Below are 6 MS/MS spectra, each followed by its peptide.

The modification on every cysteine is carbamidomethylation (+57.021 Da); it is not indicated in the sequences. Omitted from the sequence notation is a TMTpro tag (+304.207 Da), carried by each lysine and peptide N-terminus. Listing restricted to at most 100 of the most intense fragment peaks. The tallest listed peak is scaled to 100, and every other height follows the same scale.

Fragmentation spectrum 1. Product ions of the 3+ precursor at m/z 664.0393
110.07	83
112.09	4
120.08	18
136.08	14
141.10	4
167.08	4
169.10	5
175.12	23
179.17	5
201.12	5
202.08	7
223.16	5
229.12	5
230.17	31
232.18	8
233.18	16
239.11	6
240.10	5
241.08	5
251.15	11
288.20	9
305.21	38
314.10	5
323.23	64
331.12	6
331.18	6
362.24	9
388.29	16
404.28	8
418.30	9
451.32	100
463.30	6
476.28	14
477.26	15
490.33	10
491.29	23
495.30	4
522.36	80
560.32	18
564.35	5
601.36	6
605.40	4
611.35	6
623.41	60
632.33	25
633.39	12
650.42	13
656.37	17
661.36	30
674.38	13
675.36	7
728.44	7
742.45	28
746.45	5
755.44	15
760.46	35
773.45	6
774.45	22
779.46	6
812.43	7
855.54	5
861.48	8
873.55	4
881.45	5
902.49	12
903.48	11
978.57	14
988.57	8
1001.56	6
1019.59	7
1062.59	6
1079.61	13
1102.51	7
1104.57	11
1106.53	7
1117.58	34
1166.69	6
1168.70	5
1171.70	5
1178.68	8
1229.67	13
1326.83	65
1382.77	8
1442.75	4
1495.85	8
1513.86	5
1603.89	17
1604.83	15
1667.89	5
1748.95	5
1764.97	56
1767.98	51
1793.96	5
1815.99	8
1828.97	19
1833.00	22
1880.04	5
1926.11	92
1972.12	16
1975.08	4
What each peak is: 110.07 is immonium H | 305.21 is cleaved tag | 362.24 is b(1) | 451.32 is y(1) | 476.28 is b(2) | 522.36 is y(2) | 605.40 is y(3)-H2O | 623.41 is y(3) | 656.37 is b(4)-H2O | 674.38 is b(4) | 742.45 is y(4)-H2O | 755.44 is b(5)-H2O | 760.46 is y(4) | 773.45 is b(5) | 774.45 is b(5) 13C | 855.54 is y(5)-H2O | 873.55 is y(5) | 902.49 is b(6) | 988.57 is y(6) | 1001.56 is b(7) | 1229.67 is b(9) | 1495.85 is y(11)-H2O | 1513.86 is y(11)
Peptide: GNPTVEVDLHTAK selected as M+1 (confidence 85%)
Mods: only the fixed ones; Intensity explained: 36%; Bond coverage: 11 of 12

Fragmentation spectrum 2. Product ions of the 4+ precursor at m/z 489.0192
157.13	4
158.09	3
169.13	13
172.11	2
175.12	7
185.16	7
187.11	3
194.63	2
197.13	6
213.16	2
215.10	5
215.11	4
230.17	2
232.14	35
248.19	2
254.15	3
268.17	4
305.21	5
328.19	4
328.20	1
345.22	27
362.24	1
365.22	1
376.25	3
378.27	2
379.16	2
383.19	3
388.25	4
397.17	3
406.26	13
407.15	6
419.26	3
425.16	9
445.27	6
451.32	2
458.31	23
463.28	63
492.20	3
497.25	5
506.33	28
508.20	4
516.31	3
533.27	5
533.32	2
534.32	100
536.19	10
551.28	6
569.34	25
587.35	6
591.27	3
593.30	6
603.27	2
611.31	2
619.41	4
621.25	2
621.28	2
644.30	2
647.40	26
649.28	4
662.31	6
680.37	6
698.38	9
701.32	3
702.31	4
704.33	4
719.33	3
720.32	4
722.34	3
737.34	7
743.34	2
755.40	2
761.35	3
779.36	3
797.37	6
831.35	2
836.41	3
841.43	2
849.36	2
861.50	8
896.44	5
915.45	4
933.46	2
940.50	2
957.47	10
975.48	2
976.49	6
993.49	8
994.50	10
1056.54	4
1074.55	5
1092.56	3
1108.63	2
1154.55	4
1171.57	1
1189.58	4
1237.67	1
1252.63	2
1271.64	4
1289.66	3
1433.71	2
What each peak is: 158.09 is y(1)-NH3 | 169.13 is int VP-CO | 175.12 is y(1) | 185.16 is int IV-CO | 187.11 is int VD-CO | 197.13 is int VP | 213.16 is int IV | 215.10 is int VD | 215.11 is y(2)-NH3 | 232.14 is y(2) | 254.15 is int PVG | 305.21 is cleaved tag | 328.19 is int IVD | 328.20 is y(3)-NH3 | 345.22 is y(3) | 378.27 is a(1) | 406.26 is b(1) | 407.15 is int PVGE(+23.96) | 445.27 is b(2)-H2O | 458.31 is y(4) | 463.28 is b(2) | 497.25 is y(9)++ | 506.33 is a(3) | 516.31 is b(3)-H2O | 534.32 is b(3) | 536.19 is int PVGE(+23.96)E | 569.34 is y(5)-H2O | 587.35 is y(5) | 619.41 is a(4) | 647.40 is b(4) | 649.28 is int PVGE(+23.96)EL | 722.34 is y(6)-H2O | 779.36 is y(7)-H2O | 797.37 is y(7) | 861.50 is b(6) | 896.44 is y(8) | 975.48 is y(9)-H2O | 993.49 is y(9) | 994.50 is y(9) 13C | 1074.55 is y(10)-H2O | 1092.56 is y(10) | 1189.58 is y(11)-H2O
Peptide: TGAIVDVPVGEELLGR plus an aluminium ion in place of three protons (+23.958 Da), site not determined (confidence 90%)

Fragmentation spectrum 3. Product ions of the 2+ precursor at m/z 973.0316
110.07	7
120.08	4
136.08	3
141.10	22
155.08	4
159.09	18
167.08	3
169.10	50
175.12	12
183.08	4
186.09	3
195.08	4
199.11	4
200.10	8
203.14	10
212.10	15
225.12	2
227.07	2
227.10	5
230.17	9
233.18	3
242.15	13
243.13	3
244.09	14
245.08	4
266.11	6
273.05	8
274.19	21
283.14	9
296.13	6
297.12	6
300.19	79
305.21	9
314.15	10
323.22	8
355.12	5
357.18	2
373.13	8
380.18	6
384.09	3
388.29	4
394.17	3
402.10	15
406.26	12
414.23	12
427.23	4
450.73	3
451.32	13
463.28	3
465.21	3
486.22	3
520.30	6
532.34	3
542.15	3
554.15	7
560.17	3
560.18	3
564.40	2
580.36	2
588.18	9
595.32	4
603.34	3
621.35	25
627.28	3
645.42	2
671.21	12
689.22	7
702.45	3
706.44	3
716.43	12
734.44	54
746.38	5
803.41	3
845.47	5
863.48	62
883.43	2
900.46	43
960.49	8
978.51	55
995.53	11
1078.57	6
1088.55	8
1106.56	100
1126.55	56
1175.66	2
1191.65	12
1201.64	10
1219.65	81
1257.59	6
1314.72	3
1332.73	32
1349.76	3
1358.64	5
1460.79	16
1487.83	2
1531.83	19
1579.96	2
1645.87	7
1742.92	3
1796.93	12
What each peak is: 141.10 is int PA-CO | 169.10 is int PA | 186.09 is int AN | 200.10 is int QA | 203.14 is y(2) | 212.10 is int NP | 225.12 is int LE-H2O | 227.07 is int ED-H2O | 242.15 is int QI | 243.13 is int LE | 244.09 is int DQ | 245.08 is int ED | 283.14 is int ANP | 300.19 is y(3) | 305.21 is cleaved tag | 314.15 is int QAN | 355.12 is int EDQ-H2O | 357.18 is int DQI | 373.13 is int EDQ | 406.26 is b(1) | 414.23 is y(4) | 427.23 is int IQAN | 463.28 is b(2) | 486.22 is int LEDQ | 520.30 is b(3) | 603.34 is b(4)-H2O | 621.35 is b(4) | 706.44 is a(5) | 716.43 is b(5)-H2O | 734.44 is b(5) | 845.47 is b(6)-H2O | 863.48 is b(6) | 960.49 is b(7)-H2O | 978.51 is b(7) | 1078.57 is a(8) | 1088.55 is b(8)-H2O | 1106.56 is b(8) | 1191.65 is a(9) | 1201.64 is b(9)-H2O | 1219.65 is b(9) | 1314.72 is b(10)-H2O | 1332.73 is b(10) | 1460.79 is b(11) | 1531.83 is b(12) | 1645.87 is b(13) | 1742.92 is b(14) | 1796.93 is b(15)-NH3
Peptide: TGGTLEDQIIQANPAL (confidence 99%)
Mods: only the fixed ones; Intensity explained: 69%; Bond coverage: 14 of 15; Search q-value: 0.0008; Specificity: one end was not made by the enzyme

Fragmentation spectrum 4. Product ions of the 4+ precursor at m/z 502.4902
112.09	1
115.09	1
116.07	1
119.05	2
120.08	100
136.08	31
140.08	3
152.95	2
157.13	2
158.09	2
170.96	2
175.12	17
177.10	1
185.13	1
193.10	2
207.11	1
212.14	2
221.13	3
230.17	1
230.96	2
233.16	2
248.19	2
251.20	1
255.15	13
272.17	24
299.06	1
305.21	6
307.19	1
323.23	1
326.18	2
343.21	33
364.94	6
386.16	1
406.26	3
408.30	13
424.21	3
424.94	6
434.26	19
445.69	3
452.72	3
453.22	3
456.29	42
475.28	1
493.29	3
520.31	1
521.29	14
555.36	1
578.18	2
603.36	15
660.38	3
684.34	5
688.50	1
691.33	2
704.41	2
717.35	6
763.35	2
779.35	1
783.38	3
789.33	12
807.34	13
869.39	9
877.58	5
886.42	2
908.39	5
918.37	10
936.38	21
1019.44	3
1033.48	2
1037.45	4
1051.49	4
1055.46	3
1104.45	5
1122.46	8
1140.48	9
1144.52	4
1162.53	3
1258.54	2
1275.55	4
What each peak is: 112.09 is immonium R-NH3 | 120.08 is immonium F | 136.08 is immonium Y | 157.13 is int LA-CO | 158.09 is y(1)-NH3 | 175.12 is y(1) | 185.13 is int LA | 255.15 is y(2)-NH3 | 272.17 is y(2) | 305.21 is cleaved tag | 326.18 is y(3)-NH3 | 343.21 is y(3) | 406.26 is a(1) | 434.26 is b(1) | 456.29 is y(4) | 493.29 is a(2) | 521.29 is b(2) | 603.36 is y(5) | 704.41 is y(6) | 779.35 is a(4) | 789.33 is b(4)-H2O | 807.34 is b(4) | 908.39 is a(5) | 918.37 is b(5)-H2O | 936.38 is b(5) | 1122.46 is b(7)-H2O | 1140.48 is b(7)
Peptide: ESFDEFGYTFLAPR, carrying an aluminium ion in place of three protons (+23.958 Da) at an undetermined site (confidence 90%)

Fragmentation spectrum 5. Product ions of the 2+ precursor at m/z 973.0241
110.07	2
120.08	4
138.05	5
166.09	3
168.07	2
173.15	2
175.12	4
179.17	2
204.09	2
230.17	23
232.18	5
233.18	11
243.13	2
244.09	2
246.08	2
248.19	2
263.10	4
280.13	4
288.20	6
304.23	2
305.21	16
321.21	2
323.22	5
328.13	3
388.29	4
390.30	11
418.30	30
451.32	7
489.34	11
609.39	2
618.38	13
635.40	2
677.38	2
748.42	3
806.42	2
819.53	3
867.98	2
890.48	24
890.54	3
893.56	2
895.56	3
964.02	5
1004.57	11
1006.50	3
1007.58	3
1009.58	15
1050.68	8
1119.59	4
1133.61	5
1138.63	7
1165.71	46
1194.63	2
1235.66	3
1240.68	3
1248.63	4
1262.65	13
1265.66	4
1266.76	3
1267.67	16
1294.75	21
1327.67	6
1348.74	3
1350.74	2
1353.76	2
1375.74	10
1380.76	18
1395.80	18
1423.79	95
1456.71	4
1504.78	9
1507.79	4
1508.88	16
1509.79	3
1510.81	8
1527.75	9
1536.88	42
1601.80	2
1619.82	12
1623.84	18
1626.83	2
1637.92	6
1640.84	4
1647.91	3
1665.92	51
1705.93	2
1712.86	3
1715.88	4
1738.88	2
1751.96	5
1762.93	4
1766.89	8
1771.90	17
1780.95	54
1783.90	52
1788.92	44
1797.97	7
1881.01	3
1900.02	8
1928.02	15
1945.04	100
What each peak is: 120.08 is immonium F | 166.09 is y(1) | 263.10 is y(2)-NH3 | 280.13 is y(2) | 305.21 is cleaved tag | 390.30 is a(1) | 418.30 is b(1) | 489.34 is b(2) | 618.38 is b(3) | 677.38 is int EKD | 748.42 is int AEKD | 806.42 is int EKDE | 890.48 is b(10)++ | 964.02 is precursor-H2O++ | 1050.68 is b(4) | 1165.71 is b(5) | 1266.76 is a(6) | 1294.75 is b(6) | 1327.67 is y(8) | 1395.80 is a(7) | 1423.79 is b(7) | 1456.71 is y(9) | 1508.88 is a(8) | 1527.75 is y(10) | 1536.88 is b(8) | 1637.92 is a(9) | 1647.91 is b(9)-H2O | 1665.92 is b(9) | 1762.93 is b(10)-NH3 | 1945.04 is precursor
Peptide: LAEKDEEIENF (confidence 99%)
Mods: only the fixed ones; Intensity explained: 52%; Bond coverage: 10 of 10; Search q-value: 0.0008; Specificity: one end was not made by the enzyme

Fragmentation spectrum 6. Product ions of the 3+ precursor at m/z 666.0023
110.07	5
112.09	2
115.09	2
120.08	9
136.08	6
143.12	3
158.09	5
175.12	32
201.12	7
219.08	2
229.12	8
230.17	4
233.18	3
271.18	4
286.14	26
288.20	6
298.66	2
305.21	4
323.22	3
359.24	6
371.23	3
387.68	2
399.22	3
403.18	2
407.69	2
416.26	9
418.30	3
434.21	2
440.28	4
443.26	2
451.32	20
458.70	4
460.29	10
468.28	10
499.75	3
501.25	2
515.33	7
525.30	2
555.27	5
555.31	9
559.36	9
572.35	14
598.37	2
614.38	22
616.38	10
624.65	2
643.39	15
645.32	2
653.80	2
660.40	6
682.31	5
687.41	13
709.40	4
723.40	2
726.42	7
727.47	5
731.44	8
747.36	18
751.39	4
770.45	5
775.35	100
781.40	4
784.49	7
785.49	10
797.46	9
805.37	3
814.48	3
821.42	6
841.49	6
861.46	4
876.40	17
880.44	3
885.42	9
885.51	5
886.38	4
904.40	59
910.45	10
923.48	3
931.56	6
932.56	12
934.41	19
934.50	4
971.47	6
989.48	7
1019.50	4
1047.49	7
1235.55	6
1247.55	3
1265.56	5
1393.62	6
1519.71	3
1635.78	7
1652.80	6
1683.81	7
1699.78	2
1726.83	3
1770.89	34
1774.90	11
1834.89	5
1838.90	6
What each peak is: 112.09 is immonium R-NH3 | 136.08 is immonium Y | 158.09 is y(1)-NH3 | 175.12 is y(1) | 271.18 is y(2)-NH3 | 288.20 is y(2) | 305.21 is cleaved tag | 359.24 is y(3) | 440.28 is a(1) | 443.26 is y(4)-NH3 | 460.29 is y(4) | 468.28 is b(1) | 555.31 is b(2) | 559.36 is y(5) | 660.40 is y(6) | 731.44 is y(7) | 805.37 is b(4) | 814.48 is y(8)-CH4SO | 885.51 is y(9)-CH4SO | 934.41 is b(5) | 1019.50 is a(6) | 1047.49 is b(6) | 1247.55 is b(8)-H2O | 1265.56 is b(8)
Peptide: YSPEEIAM(+15.99)ATVTALR, carrying an aluminium ion in place of three protons (+23.958 Da) at an undetermined site (confidence 90%)

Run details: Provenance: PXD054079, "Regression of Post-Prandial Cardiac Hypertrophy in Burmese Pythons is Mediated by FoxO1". The sample analysed here came from Python bivittatus. Digest: trypsin. The mass spectrometer was Q Exactive HF-X. Fragment m/z values are singly charged equivalents where a charge could be assigned, and as recorded otherwise.